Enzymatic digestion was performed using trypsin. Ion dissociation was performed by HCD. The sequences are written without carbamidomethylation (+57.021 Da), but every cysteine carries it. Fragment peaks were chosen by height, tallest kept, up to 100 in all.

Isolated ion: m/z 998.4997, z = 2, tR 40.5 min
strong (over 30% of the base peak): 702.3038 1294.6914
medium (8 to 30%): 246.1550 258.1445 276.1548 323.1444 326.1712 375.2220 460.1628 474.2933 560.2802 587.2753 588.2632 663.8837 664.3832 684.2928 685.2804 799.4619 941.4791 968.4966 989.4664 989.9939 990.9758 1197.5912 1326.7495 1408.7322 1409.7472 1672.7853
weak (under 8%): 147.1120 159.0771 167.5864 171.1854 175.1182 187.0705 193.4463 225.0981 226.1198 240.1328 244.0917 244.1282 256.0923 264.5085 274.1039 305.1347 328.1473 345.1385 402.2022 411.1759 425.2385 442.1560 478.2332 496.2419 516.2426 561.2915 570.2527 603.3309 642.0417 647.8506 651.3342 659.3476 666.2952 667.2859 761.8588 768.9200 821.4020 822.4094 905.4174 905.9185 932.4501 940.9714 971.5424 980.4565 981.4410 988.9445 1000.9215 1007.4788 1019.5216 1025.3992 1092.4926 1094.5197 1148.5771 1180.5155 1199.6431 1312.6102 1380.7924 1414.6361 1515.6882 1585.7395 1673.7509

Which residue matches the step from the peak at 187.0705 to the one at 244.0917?
The gap comes to 57.0212. The residue that fits is glycine (G), residue mass 57.0215.

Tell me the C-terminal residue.
That is lysine (K).

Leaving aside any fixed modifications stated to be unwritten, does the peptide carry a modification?
No.

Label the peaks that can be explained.
1294.6914	y12
702.3038	b7
799.4619	y7
685.2804	b7-17
588.2632	b6
1409.7472	y13 isotope
684.2928	b7-18
989.9939	precursor-17^2
1408.7322	y13
460.1628	b5
276.1548	y2
375.2220	y3
326.1712	int PVE
258.1445	y2-18
941.4791	y18^2 isotope
474.2933	y4
603.3309	y5
647.8506	y12^2
940.9714	y18^2
570.2527	b6-18
761.8588	b15^2
768.9200	y14^2
1180.5155	b12-17
345.1385	b4
425.2385	int PVEV
244.1282	int DK
971.5424	y9
244.0917	b3
496.2419	int PPETA
274.1039	int GTD
147.1120	y1
442.1560	b5-18
256.0923	int GTD-18
187.0705	b2
328.1473	int PET
159.0771	a2

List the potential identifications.
DAGTDKNPPETAPVEVVEK
Confidence: confident